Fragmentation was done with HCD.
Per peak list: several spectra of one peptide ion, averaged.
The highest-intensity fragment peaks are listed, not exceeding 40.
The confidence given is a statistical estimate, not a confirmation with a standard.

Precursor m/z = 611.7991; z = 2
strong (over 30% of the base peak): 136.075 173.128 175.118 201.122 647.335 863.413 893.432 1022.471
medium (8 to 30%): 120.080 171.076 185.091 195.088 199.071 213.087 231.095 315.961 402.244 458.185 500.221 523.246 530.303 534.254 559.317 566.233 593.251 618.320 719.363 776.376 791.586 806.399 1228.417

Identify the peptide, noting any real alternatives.
SLESSTSEVQR (secure)

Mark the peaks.
173.128 = a2 | 893.432 = y8 | 175.118 = y1 | 1022.471 = y9 | 201.122 = b2 | 806.399 = y7 | 618.320 = y5 | 719.363 = y6 | 402.244 = y3

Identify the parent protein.
Desmocollin-2 (DSC2, Q02487), residues 611 to 621.

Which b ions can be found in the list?
b2.